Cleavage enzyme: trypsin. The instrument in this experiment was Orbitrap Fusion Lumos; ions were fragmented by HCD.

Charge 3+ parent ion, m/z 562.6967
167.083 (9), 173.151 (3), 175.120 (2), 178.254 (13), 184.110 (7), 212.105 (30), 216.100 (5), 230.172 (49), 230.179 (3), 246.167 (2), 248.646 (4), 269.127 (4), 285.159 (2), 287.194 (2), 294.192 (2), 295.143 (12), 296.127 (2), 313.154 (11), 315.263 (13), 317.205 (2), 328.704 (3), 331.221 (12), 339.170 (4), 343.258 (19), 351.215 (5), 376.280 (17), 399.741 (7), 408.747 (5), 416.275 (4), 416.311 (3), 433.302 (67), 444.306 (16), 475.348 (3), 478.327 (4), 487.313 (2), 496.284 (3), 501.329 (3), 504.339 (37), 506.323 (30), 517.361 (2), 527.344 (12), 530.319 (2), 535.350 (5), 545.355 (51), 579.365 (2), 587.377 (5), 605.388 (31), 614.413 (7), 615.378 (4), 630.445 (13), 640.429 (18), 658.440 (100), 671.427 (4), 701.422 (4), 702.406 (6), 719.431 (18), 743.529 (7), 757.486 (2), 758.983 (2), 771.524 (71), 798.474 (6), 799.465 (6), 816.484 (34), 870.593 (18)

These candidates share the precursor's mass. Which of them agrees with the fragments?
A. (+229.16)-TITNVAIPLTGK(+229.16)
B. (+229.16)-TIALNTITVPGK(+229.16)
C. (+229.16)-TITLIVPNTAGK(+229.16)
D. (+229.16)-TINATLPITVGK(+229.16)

(+229.16)-TITLIVPNTAGK(+229.16), option C.

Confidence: 99%
Annotated peaks: 184.11 (internal PN-CO), 212.11 (internal PN), 216.10 (internal NT), 230.17 (tag ion), 294.19 (y4-H2O 2+), 295.14 (internal PNT-H2O), 313.15 (internal PNT), 331.22 (b1), 351.22 (y5-H2O 2+), 376.28 (y1), 399.74 (y6-H2O 2+), 408.75 (y6 2+), 416.28 (y2-NH3), 416.31 (a2), 433.30 (y2), 444.31 (b2), 487.31 (y3-NH3), 504.34 (y3), 517.36 (a3), 527.34 (b3-H2O), 545.36 (b3), 587.38 (y4-H2O), 605.39 (y4), 630.45 (a4), 640.43 (b4-H2O), 658.44 (b4), 701.42 (y5-H2O), 702.41 (y5-NH3), 719.43 (y5), 743.53 (a5), 771.52 (b5), 798.47 (y6-H2O), 799.47 (y6-NH3), 816.48 (y6), 870.59 (b6)